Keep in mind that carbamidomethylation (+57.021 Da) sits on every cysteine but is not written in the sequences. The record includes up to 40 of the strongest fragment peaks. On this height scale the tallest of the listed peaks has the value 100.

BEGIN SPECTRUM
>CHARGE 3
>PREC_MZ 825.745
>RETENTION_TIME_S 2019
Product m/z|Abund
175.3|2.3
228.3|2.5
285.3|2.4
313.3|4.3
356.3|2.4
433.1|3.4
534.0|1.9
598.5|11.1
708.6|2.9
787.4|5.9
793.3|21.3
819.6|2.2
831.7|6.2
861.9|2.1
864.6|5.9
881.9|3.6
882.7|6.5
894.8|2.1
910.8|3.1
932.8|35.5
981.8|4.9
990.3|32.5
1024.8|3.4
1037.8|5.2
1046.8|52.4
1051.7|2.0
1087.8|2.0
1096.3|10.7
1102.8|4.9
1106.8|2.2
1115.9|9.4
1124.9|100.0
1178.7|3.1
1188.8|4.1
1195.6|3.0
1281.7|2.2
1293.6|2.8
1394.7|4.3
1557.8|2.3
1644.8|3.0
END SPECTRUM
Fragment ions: 175.3 is y1+ +R, 708.6 is y5+, 864.6 is y6+ +R, 433.1 is y6++, 1195.6 is y9+ +ESD, 598.5 is y9++, 831.7 is y13++, 881.9 is y14++ +T, 932.8 is y15++ +T, 990.3 is y16++ +D, 1046.8 is y17++ +L, 1096.3 is y18++ +V, 1124.9 is y19++ +G, 1188.8 is y20++ +K, 228.3 is b2+ +VK, 285.3 is b3+ +G, 1178.7 is y9-NH3+, 1293.6 is y10-NH3+, 1394.7 is y11-NH3+, 1557.8 is y12-NH3+, 1644.8 is y13-NH3+, 356.3 is a4+, 1115.9 is y19-H2O++ or y19-NH3++
Candidate sequences:
1. VKGVLDTTSYTDESDRSWLFR, probability 0.99
Intensity explained: 80%
Bond coverage: 12 of 20
Observed mass: 2474.213 Da

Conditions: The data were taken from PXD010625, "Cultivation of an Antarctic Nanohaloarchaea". The sample: run type: fraction series; organism: Candidatus Nanohaloarchaeum antarcticus with Halorubrum lacusprofundi (enrichment co-culture); material: cells (whole cell protein extract); extract: SDS-PAGE gel slice, in-gel trypsin digest; fraction: gel slice below 52 kDa. The protease here was trypsin. Data were collected on Orbitrap Fusion Lumos. MS2 resolution: low (0.5 m/z tolerance).